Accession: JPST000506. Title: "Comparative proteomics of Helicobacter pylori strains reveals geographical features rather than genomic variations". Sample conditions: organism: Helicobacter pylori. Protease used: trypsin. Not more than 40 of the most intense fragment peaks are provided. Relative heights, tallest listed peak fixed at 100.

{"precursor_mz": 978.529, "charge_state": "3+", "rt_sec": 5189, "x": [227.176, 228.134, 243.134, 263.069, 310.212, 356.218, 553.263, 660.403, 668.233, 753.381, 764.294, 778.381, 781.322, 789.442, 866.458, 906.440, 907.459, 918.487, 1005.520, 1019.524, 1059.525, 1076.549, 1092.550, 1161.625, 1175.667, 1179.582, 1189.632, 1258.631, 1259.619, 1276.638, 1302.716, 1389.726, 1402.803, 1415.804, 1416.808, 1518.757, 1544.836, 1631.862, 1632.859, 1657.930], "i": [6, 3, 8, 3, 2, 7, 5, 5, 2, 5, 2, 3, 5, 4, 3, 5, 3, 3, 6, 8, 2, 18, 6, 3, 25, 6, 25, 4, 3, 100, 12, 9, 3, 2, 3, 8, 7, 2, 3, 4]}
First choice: NIALHDNQLGLLIEIPSSSEETSAILR
How sure: 99%
Chemical formula: C127H213N35O44
Theoretical neutral mass: 2932.5506 Da
Intensity explained: 82%
Cleavages seen: 16 of 26
Observed mass: 2932.565 Da
Residues whose order the peaks leave open: N1-I2, A3-N7, T22-R27
Ion assignments: 1276.638: y12 | 1189.632: b11 | 1076.549: b10 | 1302.716: b12 | 1389.726: y13 | 1019.524: b9 | 1518.757: y14 | 243.134: internal IE | 1544.836: b14 | 356.218: internal LIE | 1092.550: y10 | 1179.582: y11 | 1005.520: y9 | 227.176: internal LL | 660.403: y6 | 906.440: b8 | 789.442: y7 | 1657.930: b15 | 1258.631: y12-H2O | 918.487: y8 | 1259.619: y12-NH3 | 778.381: b7 | 1632.859: y15 isotope | 228.134: b2 | 1416.808: b13 isotope | 1415.804: b13 | 1631.862: y15 | 1059.525: b10-NH3